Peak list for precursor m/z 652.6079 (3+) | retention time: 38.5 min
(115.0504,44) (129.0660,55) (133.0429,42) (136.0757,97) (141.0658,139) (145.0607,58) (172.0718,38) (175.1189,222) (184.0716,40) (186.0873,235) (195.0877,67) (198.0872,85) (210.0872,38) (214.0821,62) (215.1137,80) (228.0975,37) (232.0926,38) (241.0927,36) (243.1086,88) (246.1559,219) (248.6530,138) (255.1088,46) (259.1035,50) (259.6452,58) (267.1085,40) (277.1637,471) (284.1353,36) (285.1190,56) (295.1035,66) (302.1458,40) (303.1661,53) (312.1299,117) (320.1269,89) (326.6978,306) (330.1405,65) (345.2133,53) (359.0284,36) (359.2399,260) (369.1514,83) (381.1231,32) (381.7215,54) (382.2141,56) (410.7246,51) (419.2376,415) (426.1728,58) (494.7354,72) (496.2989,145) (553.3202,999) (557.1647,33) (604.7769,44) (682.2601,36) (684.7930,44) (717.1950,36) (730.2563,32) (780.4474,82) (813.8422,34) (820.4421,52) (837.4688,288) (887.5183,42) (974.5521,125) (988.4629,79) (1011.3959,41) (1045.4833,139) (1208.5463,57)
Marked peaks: 175.1189 y1 | 246.1559 y2 | 359.2399 y3 | 496.2989 y4 | 248.6530 y4^2 | 553.3202 y5 | 277.1637 y5^2 | 326.6978 y6^2 | 780.4474 y7 | 837.4688 y8 | 419.2376 y8^2 | 988.4629 y9 | 494.7354 y9^2 | 1045.4833 y10 | 1208.5463 y11 | 604.7769 y11^2 | 684.7930 y12^2 | 813.8422 y16^2 | 115.0504 b2 | 186.0873 b3 | 243.1086 b4 | 330.1405 b5 | 382.2141 y7-NH3^2 | 820.4421 y8-NH3 | 410.7246 y8-NH3^2 | 312.1299 b5-H2O | 369.1514 b6-H2O | 426.1728 b7-H2O | 730.2563 b10-H2O | 215.1137 a4 | 302.1458 a5 | 129.0660 int. GA | 145.0607 int. GS | 172.0718 int. GGG | 195.0877 int. GH | 259.1035 int. GSGG | 381.1231 int. C(+57.02)YG | 133.0429 C(cam) immonium | 136.0757 Y immonium
Leading candidate: GGAGSGGGSC(+57.02)YGC(+47.98)GQVGHLAR
Confidence in the match: 0.90
Formula: C75H118N28O30S2
Precursor mass error: +0.4 ppm
Matched intensity: 80%
Bonds covered: 16 of 20
From protein: Zinc knuckle domain protein (A0A0F7SHP6)
Residues: 132-152
Protein's organism: Phaffia rhodozyma
Stretches of unproven order: G6-S9

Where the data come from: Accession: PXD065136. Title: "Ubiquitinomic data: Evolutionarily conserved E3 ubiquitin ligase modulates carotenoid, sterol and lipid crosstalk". Organism(s): Phaffia rhodozyma. Proteins were extracted from 12 h cultures in urea buffer, alkylated with iodoacetamide, digested with trypsin and desalted on C18. K-ε-GG peptides were enriched by antibody. Analysis used nanoLC C18 on a Q Exactive HF-X in positive mode, DDA top20 with HCD. Sample details: strain: CBS 6938; material: cells; time: 12 h culture; extract: K-ε-GG ubiquitin remnant peptide enrichment. The digesting enzyme was trypsin. Tandem mass spectra were obtained on Q Exactive HF-X by means of HCD fragmentation.